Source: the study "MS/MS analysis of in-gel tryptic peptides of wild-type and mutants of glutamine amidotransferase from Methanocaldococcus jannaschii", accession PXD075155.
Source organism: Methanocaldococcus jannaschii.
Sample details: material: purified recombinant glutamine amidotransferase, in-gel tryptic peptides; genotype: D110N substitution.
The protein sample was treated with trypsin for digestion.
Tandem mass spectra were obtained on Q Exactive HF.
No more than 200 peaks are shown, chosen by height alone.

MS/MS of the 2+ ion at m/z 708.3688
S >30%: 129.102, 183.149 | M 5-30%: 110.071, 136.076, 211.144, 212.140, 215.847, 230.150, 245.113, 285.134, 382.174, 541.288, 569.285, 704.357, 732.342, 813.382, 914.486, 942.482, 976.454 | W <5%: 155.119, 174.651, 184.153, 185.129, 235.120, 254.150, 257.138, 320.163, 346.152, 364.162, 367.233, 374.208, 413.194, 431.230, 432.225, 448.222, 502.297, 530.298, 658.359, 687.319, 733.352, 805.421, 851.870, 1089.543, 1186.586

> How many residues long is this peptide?
The peptide is 12 residues long.

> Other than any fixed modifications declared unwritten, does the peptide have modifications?
No modification to report.

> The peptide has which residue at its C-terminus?
Glutamate, E.

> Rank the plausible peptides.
{"TKPIYGVQFHPE": "probable"}

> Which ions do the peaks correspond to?
y2+ +PE: 245.113
y3+ +H: 382.174
y7+: 813.382
y8+ +Y: 976.454
y9+ +I: 1089.543
y10+ +P: 1186.586
b2+ +TK: 230.150
y3-H2O+: 364.162
b2-H2O+: 212.140
internal-YGV: 320.163
internal-PIY: 374.208
internal-QFH: 413.194
internal-PIYG: 431.230
internal-GVQF: 432.225
internal-YGVQ: 448.222
internal-PIYGV: 530.298
internal-PIYGVQ: 658.359
immonium H: 110.071
immonium Y: 136.076

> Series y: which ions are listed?
y2, y3, y7, y8, y9 and y10.

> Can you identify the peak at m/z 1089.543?
You are looking at y9+ at m/z 1089.543, which corresponds to the last 9 residues (IYGVQFHPE), charge 1+.

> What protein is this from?
GMP synthase [glutamine-hydrolyzing] subunit A (guaAA, Q58970), residues 154 to 165.

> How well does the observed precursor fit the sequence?
m/z (calc) = 708.3695; error = -1.0 ppm.